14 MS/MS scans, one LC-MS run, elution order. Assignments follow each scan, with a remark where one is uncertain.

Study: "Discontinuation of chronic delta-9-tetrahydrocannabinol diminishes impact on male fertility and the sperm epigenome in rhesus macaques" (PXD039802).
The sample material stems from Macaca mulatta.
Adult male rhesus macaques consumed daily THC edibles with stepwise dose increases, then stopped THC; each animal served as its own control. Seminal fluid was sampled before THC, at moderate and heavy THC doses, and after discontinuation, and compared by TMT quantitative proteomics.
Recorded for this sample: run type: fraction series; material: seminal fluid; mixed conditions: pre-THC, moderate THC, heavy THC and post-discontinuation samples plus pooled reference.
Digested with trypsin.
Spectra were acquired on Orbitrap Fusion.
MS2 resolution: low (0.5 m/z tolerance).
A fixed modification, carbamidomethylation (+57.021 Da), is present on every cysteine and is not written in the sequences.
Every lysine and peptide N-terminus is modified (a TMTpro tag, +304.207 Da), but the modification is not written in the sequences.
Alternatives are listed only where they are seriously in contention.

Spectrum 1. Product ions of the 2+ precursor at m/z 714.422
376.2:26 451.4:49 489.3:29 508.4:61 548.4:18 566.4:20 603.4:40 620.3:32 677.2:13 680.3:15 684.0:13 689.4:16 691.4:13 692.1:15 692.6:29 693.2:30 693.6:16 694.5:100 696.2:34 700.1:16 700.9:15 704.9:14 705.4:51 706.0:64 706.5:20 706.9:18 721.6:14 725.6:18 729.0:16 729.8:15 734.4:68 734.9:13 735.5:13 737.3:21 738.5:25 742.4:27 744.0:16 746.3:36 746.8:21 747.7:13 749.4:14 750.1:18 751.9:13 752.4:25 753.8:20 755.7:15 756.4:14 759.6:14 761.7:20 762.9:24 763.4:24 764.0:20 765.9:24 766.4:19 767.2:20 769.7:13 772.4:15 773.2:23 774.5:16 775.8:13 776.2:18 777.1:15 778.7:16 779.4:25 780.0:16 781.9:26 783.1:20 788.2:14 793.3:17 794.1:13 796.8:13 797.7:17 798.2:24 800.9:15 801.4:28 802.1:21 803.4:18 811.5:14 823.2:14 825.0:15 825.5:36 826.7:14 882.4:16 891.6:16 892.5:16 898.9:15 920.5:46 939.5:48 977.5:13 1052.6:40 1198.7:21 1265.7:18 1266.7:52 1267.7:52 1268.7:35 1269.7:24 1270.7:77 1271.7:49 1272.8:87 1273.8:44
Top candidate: ALNMWGK [confident]
Elemental formula: C53[13C]14H108N12[15N]4O15S | Monoisotopic mass: 1426.8252 Da | Intensity explained: 24% | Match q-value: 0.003 | Protein match: Peptidase metallopeptidase domain-containing protein (EGK_05766, A0A8J8XUI8)
Labelled peaks: 451.4: y1; 508.4: y2; 694.5: y3; 825.5: y4; 939.5: y5; 1052.6: y6; 376.2: b1; 489.3: b2; 603.4: b3; 734.4: b4; 920.5: b5; 977.5: b6; 705.4: precursor-H2O^2

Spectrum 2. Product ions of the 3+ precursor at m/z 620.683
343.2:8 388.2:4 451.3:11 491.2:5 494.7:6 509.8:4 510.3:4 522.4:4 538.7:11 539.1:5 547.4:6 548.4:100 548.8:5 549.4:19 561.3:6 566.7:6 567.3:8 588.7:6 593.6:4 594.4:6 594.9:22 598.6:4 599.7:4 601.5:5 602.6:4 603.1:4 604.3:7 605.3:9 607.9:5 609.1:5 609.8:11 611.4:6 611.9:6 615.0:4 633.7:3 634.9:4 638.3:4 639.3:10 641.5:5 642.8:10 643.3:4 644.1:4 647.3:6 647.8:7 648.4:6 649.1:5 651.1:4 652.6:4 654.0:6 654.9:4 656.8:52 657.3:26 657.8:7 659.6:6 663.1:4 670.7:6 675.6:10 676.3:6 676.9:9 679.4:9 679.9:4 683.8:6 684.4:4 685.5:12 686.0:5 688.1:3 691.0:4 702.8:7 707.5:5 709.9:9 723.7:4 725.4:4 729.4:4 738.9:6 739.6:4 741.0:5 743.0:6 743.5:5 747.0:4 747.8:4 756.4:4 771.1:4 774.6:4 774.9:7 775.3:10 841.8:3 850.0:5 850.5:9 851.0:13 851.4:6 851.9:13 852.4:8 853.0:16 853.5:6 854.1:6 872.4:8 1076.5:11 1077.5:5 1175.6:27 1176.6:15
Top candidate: FDASFFGVHPK [fairly confident]
Elemental formula: C77[13C]14H132N16[15N]4O21 | Monoisotopic mass: 1859.0227 Da | Intensity explained: 34% | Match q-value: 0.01
Labelled peaks: 451.3: y1; 548.4: y2; 685.5: y3; 343.2: y3^2; 611.9: y8^2; 567.3: b2; 638.3: b3; 725.4: b4; 872.4: b5; 1076.5: b7; 538.7: b7^2; 1175.6: b8; 656.8: b9^2; 1077.5: b7+i; 1176.6: b8+i

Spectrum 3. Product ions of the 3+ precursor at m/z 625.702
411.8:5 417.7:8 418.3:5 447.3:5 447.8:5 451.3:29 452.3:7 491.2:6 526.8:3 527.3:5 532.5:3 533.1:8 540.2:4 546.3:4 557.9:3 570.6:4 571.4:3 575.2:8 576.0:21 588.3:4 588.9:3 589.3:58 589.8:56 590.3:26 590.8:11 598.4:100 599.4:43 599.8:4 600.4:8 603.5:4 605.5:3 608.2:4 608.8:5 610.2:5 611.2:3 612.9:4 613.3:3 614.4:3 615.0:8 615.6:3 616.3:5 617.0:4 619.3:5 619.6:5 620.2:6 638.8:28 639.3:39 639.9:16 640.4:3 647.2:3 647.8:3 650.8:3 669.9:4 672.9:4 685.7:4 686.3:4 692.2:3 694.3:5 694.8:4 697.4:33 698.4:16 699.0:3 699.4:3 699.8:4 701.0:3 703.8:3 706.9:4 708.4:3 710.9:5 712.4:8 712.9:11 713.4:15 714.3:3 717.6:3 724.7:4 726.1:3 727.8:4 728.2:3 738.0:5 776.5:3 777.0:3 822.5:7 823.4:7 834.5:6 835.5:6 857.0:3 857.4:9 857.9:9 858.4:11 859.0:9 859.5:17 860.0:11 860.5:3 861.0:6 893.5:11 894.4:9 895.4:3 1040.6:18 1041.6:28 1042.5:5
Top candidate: no reliable match

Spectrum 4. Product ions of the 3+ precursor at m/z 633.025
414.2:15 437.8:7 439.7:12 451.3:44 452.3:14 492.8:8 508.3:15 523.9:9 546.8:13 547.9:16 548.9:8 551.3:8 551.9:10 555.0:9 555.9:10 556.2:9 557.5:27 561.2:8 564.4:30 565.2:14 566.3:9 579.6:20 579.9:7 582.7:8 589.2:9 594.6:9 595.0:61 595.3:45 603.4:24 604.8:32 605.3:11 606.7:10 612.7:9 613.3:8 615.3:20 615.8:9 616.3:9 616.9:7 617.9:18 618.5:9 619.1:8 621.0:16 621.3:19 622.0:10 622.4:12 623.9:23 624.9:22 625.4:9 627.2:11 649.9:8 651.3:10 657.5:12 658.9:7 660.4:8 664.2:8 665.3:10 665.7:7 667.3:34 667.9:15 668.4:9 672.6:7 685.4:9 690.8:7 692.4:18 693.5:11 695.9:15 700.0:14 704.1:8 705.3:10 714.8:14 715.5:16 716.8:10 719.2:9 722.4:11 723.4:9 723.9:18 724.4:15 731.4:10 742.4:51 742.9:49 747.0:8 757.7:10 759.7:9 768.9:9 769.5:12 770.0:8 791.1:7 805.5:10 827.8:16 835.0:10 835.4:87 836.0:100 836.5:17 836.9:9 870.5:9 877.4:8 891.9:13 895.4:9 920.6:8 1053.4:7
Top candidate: EMPGVWGAGGSLK [tentative]
Labelled peaks: 451.3: y1; 564.4: y2; 618.5: y10^2; 719.2: b4; 595.3: b9^2; 623.9: b10^2; 667.3: b11^2 or y11^2; 452.3: y1+i

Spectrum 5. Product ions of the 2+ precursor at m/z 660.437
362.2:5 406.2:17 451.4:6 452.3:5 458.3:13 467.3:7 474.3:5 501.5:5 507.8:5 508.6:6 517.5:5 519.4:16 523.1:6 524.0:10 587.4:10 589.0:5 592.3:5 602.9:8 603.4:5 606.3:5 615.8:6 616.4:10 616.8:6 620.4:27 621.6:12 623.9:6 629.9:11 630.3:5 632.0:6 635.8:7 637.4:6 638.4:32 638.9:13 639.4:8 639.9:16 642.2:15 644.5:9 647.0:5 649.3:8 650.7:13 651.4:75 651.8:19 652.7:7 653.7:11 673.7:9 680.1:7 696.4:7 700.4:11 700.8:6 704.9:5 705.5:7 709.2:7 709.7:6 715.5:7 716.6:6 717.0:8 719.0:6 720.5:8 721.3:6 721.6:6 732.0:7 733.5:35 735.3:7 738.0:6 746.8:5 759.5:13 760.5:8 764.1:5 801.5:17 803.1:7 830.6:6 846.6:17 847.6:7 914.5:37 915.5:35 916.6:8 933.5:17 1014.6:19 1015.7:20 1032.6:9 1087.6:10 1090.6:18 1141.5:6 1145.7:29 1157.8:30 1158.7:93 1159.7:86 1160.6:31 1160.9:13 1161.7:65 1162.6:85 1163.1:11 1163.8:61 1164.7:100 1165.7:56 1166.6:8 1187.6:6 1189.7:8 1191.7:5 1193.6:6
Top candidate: TLTLLSVLR [confident]
Elemental formula: C54[13C]7H111N13[15N]2O16 | Monoisotopic mass: 1318.8509 Da | Intensity explained: 23% | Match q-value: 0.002
Labelled peaks: 474.3: y4; 587.4: y5; 700.4: y6; 801.5: y7; 914.5: y8; 406.2: b1; 519.4: b2; 620.4: b3; 733.5: b4; 846.6: b5; 933.5: b6; 1032.6: b7; 1145.7: b8; 715.5: b4-H2O; 1014.6: b7-H2O; 592.3: a3; 705.5: a4; 651.4: precursor-H2O^2; 847.6: b5+i

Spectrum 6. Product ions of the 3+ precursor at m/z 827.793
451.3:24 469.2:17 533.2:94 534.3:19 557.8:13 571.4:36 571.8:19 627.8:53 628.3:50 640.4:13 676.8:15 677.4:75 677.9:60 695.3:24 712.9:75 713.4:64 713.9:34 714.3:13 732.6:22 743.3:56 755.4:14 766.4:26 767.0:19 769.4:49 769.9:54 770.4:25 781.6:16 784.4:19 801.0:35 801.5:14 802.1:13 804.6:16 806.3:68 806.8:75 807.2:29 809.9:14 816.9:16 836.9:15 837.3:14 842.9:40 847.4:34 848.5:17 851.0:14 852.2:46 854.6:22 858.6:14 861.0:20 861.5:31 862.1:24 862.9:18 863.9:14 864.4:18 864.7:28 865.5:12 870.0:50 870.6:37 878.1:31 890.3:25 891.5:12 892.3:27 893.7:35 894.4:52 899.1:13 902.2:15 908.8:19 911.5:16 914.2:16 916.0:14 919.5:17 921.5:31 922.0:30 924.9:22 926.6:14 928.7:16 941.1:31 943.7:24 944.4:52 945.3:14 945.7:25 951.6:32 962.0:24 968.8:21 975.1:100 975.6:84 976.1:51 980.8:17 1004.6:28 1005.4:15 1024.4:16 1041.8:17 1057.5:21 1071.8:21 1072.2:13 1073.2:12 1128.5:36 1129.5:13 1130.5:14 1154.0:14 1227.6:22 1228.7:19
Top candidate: DFQPVLHLVALNSPLPGGM(+15.99)R [confident]
Elemental formula: C106[13C]7H182N28[15N]2O30S | Monoisotopic mass: 2480.3534 Da | Intensity explained: 32% | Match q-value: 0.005 | Protein match: Collagen type XVIII alpha 1 chain (COL18A1, F7GIS1)
Labelled peaks: 533.2: y5; 743.3: y7; 944.4: y9; 1057.5: y10; 1128.5: y11; 1227.6: y12; 894.4: y17^2; 695.3: b3; 891.5: b5; 1004.6: b6; 571.4: b7^2; 627.8: b8^2; 712.9: b10^2; 769.9: b11^2; 870.0: b13^2; 975.1: b15^2; 1154.0: b19^2; 677.4: b9^2 or b3-H2O; 534.3: y5+i; 945.3: y9+i; 1005.4: b6+i; 1129.5: y11+i; 1228.7: y12+i

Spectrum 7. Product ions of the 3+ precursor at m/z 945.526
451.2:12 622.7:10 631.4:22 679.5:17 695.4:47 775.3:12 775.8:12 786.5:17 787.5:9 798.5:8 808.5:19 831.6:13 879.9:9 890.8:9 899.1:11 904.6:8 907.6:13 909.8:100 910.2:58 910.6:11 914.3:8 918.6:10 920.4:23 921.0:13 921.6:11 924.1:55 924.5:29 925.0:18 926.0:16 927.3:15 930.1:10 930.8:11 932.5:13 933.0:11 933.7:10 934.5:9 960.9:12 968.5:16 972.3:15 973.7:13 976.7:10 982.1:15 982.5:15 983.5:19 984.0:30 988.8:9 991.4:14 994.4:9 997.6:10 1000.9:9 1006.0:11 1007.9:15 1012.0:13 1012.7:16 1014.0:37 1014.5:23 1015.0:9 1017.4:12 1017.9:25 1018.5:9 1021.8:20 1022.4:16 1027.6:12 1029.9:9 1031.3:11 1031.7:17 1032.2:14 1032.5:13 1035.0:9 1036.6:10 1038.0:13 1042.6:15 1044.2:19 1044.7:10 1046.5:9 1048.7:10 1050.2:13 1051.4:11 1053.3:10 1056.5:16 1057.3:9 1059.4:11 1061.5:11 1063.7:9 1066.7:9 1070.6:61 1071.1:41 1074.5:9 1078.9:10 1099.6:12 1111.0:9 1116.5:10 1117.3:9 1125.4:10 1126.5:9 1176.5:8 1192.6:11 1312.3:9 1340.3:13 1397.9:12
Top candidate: AIPSIIGVNNHECGFLLPM(+15.99)K [fairly confident]
Elemental formula: C115[13C]14H210N28[15N]4O34S2 | Monoisotopic mass: 2833.5480 Da | Intensity explained: 14% | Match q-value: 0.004 | Protein match: Carboxylic ester hydrolase (CES5A, F7AIM4)
Labelled peaks: 451.2: y1; 695.4: y3; 808.5: y4; 968.5: y14^2; 786.5: b5; 1014.0: b16^2; 1070.6: b17^2; 1192.6: b19^2; 787.5: b5+i

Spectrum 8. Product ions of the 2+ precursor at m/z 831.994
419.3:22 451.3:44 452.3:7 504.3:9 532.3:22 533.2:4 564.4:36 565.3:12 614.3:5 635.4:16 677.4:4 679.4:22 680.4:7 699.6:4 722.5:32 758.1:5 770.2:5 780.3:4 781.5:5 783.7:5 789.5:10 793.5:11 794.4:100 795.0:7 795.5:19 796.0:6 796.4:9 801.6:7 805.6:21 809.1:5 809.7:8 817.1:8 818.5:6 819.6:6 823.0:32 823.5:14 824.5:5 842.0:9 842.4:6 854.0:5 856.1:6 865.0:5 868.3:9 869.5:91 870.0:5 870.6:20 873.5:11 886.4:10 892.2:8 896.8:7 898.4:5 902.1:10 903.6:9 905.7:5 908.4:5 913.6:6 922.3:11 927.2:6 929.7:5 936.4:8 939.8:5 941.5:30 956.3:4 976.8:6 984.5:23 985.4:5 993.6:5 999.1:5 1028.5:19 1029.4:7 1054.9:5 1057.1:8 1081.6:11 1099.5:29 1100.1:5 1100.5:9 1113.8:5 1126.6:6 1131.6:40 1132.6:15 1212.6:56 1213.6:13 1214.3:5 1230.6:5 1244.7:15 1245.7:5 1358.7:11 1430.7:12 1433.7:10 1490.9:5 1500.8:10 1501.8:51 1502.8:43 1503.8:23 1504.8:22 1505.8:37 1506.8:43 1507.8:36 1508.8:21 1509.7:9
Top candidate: NIFDFSALK [confident]
Elemental formula: C66[13C]14H125N13[15N]4O20 | Monoisotopic mass: 1661.9638 Da | Intensity explained: 49% | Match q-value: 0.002
Labelled peaks: 451.3: y1; 564.4: y2; 635.4: y3; 722.5: y4; 869.5: y5; 984.5: y6; 1131.6: y7; 1244.7: y8; 419.3: b1; 532.3: b2; 679.4: b3; 794.4: b4; 941.5: b5; 1028.5: b6; 1099.5: b7; 1212.6: b8; 1081.6: b7-H2O; 504.3: a2; 823.0: precursor-H2O^2; 452.3: y1+i; 533.2: b2+i; 565.3: y2+i; 680.4: b3+i; 985.4: y6+i; 1029.4: b6+i; 1132.6: y7+i; 1213.6: b8+i; 1245.7: y8+i

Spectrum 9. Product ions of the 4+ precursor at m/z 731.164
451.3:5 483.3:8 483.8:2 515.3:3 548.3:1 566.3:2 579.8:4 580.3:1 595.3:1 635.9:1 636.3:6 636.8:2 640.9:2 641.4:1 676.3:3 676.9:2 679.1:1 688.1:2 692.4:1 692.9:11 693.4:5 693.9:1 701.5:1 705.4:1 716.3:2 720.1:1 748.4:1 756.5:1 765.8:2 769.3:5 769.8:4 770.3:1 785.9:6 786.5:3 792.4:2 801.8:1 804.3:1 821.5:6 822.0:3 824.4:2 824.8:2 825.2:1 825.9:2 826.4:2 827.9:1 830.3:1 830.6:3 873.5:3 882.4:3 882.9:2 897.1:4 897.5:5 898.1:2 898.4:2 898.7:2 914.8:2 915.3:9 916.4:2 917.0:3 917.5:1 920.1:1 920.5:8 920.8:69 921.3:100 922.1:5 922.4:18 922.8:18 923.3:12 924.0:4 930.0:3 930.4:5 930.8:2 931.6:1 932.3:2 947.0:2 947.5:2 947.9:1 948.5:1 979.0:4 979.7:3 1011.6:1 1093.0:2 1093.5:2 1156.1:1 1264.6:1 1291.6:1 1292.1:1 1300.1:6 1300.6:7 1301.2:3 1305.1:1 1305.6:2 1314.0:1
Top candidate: KYEELLWAWEGWRDK [fairly confident]
Elemental formula: C120[13C]21H208N26[15N]6O34 | Monoisotopic mass: 2920.6057 Da | Intensity explained: 9% | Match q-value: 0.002
Labelled peaks: 451.3: y1; 676.3: y8^2; 769.3: y9^2; 825.9: y10^2; 947.0: y12^2; 1093.0: y14^2; 692.9: b6^2; 821.5: b8^2; 914.8: b9^2; 979.0: b10^2

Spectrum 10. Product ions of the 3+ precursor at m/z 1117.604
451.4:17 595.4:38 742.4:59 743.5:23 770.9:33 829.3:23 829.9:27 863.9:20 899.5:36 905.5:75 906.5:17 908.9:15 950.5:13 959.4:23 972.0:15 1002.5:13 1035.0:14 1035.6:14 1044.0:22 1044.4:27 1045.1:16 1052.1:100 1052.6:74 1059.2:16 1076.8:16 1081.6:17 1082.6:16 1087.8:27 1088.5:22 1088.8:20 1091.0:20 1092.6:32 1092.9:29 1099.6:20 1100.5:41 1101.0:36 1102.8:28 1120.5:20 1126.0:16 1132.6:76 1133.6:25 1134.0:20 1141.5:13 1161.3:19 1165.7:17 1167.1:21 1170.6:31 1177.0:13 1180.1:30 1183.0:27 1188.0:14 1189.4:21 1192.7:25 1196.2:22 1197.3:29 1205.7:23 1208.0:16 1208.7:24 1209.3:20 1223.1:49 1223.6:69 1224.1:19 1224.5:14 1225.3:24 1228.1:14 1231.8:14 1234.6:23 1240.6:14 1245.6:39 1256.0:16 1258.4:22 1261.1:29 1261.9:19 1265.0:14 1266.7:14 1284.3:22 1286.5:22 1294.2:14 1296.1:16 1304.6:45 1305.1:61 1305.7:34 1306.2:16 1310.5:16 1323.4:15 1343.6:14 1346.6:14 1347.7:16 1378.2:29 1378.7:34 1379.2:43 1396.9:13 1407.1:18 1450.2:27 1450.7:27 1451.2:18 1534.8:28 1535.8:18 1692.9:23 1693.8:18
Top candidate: no reliable match

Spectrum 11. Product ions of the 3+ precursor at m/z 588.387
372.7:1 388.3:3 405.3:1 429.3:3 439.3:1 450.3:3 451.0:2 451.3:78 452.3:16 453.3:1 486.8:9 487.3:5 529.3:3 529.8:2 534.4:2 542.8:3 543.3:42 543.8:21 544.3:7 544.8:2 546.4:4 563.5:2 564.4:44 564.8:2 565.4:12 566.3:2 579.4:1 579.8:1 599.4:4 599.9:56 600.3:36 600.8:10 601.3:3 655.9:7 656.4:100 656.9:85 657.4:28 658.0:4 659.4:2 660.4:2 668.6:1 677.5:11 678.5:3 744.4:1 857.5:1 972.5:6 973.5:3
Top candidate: TQPILDILLK via the M+1 peak [fairly confident]
Elemental formula: C70[13C]14H146N14[15N]4O21 | Monoisotopic mass: 1761.1261 Da | Intensity explained: 59%
Labelled peaks: 451.3: y1; 564.4: y2; 677.5: y3; 429.3: b5^2; 972.5: b6; 486.8: b6^2; 543.3: b7^2; 599.9: b8^2; 656.4: b9^2; 546.4: y2-H2O; 659.4: y3-H2O; 452.3: y1+i; 678.5: y3+i; 973.5: b6+i

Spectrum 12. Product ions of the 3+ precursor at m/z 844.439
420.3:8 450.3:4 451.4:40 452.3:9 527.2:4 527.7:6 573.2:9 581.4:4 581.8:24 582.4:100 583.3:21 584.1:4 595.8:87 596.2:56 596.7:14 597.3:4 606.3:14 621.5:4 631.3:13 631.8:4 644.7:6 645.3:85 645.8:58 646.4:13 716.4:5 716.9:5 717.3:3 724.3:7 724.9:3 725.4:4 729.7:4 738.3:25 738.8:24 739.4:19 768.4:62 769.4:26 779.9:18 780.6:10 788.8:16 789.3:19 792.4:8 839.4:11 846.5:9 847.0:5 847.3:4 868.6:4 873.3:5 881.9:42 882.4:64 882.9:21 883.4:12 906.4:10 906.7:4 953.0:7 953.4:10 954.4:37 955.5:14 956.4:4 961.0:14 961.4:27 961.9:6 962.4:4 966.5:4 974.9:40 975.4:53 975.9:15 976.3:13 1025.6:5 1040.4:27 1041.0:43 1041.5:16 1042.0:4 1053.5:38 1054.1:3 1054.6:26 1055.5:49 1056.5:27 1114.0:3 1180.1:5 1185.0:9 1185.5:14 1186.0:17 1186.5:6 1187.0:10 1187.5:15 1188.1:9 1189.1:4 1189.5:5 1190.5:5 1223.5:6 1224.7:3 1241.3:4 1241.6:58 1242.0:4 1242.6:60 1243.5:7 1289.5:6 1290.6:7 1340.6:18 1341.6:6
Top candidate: no peptide assigned

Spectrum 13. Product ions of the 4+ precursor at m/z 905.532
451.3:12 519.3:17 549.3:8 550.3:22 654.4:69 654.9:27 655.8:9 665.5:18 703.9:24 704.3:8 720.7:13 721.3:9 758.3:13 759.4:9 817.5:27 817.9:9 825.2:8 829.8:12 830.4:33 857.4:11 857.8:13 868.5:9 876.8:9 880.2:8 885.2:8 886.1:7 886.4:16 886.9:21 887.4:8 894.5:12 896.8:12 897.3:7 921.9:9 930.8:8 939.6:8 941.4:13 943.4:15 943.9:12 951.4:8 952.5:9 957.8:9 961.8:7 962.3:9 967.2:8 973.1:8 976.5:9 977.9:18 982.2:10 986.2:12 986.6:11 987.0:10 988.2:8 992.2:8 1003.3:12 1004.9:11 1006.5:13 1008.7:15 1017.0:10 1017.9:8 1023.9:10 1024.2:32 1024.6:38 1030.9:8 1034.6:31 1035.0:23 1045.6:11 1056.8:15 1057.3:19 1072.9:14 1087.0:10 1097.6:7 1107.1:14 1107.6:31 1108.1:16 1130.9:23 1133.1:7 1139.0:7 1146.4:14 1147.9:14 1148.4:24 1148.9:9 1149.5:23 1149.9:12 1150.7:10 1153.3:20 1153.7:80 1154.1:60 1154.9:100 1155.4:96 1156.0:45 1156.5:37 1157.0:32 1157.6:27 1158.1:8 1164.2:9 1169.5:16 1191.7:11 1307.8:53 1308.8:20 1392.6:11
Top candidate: VDFTLSSDRDFALLSLQVPLKDVK [confident]
Elemental formula: C147[13C]21H275N33[15N]6O47 | Monoisotopic mass: 3618.0854 Da | Intensity explained: 21% | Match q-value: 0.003
Labelled peaks: 451.3: y1; 550.3: y2; 665.5: y3; 1097.6: y4; 549.3: y4^2; 1307.8: y6; 1017.0: y13^2; 885.2: y18^3; 519.3: b2; 1169.5: b8; 830.4: b12^2; 886.4: b13^2; 986.6: b15^2; 1107.1: b17^2; 1024.2: b22^3; 654.4: y6^2 or y12^3; 1147.9: y15^2 or b18-H2O^2; 1308.8: y6+i

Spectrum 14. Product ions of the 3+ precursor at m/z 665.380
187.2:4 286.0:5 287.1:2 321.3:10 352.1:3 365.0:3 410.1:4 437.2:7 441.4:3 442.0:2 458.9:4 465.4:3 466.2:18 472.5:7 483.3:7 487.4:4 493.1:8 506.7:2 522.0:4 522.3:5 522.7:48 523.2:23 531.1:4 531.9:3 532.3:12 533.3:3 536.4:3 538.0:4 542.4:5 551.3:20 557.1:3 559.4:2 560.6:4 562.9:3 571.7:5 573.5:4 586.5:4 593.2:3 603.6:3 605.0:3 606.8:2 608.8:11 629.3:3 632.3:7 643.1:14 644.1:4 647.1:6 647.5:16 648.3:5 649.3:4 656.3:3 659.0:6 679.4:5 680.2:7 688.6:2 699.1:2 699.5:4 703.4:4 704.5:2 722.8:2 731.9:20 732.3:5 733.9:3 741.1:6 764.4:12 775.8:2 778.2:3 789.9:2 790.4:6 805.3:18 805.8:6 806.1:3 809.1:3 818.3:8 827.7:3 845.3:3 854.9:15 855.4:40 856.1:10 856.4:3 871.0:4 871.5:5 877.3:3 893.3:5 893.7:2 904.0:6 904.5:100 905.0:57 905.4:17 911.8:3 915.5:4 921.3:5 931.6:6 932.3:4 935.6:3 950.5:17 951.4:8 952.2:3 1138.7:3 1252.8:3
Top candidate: unidentified